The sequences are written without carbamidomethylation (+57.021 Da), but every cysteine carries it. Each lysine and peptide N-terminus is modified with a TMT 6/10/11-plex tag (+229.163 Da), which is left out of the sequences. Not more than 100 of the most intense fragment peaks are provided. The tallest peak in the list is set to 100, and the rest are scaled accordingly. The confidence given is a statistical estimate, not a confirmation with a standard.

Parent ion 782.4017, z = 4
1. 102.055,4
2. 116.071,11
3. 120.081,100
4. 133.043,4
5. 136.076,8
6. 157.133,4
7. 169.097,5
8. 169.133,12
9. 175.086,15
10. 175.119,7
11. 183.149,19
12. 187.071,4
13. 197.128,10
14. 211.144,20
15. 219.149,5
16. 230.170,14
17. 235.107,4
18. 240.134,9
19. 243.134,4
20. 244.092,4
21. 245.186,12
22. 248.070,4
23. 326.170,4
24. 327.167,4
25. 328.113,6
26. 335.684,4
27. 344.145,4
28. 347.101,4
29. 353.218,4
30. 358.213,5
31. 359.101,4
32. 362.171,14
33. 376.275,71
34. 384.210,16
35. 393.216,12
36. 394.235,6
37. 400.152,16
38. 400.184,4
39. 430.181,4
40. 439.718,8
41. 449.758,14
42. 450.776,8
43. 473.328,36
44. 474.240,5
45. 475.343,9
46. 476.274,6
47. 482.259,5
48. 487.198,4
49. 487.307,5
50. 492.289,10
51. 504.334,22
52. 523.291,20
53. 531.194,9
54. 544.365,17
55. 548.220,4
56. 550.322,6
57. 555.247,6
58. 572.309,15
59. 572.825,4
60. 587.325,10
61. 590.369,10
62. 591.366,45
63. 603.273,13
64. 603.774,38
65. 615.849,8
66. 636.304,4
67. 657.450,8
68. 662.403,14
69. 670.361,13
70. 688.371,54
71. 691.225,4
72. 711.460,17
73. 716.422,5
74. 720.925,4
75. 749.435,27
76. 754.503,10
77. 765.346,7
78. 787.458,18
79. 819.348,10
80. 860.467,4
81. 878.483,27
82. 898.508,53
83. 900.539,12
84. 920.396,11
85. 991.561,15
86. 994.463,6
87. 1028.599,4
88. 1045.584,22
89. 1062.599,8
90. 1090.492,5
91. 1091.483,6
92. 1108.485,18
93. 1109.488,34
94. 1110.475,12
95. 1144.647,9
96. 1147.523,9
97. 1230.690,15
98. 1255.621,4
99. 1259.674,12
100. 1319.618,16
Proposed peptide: EDITPLFVDFGGECSPAAIESASQK
Confidence: confident, 99%
Also possible: none
Formula: C132[13C]8H218N30[15N]2O46S | Share of listed intensity explained: 54% | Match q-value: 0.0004 | Protein match: Glycerol dehydrogenase (DQK91_18100, A0A6P1ZBV2) | Taxon: Oceanidesulfovibrio marinus
Labelled peaks: Imm-E at 102.055; Imm-F at 120.081; Imm-C(cam) at 133.043; internal PA at 169.097; internal PL-CO at 183.149; internal GE at 187.071; internal PL at 211.144; cleaved tag at 230.170; internal PAA at 240.134; internal IE at 243.134; internal GGE at 244.092; internal CS at 248.070; internal SPAA at 327.167; internal GEC at 347.101; internal PAAI at 353.218; internal PLF at 358.213; internal FVD at 362.171; y1 at 376.275; b2 at 474.240; internal PAAIE at 482.259; y2-NH3 at 487.307; y2 at 504.334; y8-NH3²⁺ at 523.291; internal PLFVD at 572.309; b3 at 587.325; y3 at 591.366; y10²⁺ at 615.849; y4 at 662.403; b4-H2O at 670.361; b4 at 688.371; y5 at 749.435; y6-H2O at 860.467; y6 at 878.483; b6 at 898.508; y7 at 991.561; b7 at 1045.584; y8 at 1062.599; b8 at 1144.647; y10 at 1230.690; b9 at 1259.674

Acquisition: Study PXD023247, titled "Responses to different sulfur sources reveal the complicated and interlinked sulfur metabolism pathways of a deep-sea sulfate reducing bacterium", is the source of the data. The sample comes from Oceanidesulfovibrio marinus. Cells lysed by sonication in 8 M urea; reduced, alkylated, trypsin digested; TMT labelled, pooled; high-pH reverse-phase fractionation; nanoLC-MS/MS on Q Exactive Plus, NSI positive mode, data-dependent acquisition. Experimental condition: run type: fraction series; strain: CS1; material: cells. Enzyme: trypsin. Fragment spectra were generated by HCD and measured on Q Exactive Plus.